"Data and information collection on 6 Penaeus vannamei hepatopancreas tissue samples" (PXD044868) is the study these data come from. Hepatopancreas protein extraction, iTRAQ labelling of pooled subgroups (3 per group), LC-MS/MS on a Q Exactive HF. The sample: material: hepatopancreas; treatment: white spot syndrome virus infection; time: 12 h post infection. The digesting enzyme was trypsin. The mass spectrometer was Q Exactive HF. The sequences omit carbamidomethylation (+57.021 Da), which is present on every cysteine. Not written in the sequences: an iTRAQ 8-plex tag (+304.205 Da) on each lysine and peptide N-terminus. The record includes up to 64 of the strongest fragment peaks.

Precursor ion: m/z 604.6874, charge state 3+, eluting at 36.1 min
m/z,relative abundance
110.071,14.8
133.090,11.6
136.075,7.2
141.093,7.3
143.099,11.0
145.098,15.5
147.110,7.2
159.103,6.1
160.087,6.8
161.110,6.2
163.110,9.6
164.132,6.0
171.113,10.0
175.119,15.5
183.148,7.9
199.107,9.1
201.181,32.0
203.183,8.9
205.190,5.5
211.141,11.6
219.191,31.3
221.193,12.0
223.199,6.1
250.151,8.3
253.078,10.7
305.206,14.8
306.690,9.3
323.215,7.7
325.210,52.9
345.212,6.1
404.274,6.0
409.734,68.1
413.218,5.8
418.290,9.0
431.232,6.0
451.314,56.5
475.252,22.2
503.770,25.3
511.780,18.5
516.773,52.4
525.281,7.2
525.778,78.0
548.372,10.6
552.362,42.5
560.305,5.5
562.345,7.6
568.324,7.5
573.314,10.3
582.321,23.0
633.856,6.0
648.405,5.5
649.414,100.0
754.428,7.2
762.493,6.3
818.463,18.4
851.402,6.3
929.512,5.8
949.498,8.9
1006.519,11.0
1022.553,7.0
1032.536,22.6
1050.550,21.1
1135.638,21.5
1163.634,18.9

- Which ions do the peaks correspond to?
  - y1, 451.314
- y2, 552.362
- y3, 649.414
- y3²⁺, 325.210
- y4, 762.493
- b4, 818.463
- b4²⁺, 409.734
- b5, 949.498
- b5²⁺, 475.252
- b6, 1050.550
- b6²⁺, 525.778
- b7, 1163.634
- b7²⁺, 582.321
- b6-H2O, 1032.536
- b6-H2O²⁺, 516.773
- b7-H2O²⁺, 573.314
- a6, 1022.553
- a7, 1135.638
- internal PT-CO, 171.113
- internal LP-CO, 183.148
- internal PT, 199.107
- internal LP, 211.141

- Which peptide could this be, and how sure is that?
  RLEDMTLPTK (high)

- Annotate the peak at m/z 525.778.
  m/z 525.778 is assigned as b6²⁺, that is, the first 6 residues (RLEDMT), charge 2+.

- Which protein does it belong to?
  Peptidase M28 domain-containing protein (C7M84_012066, A0A423SZU1), residues 273 to 282.

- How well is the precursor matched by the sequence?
  m/z (calc) = 604.6885; error = -1.8 ppm.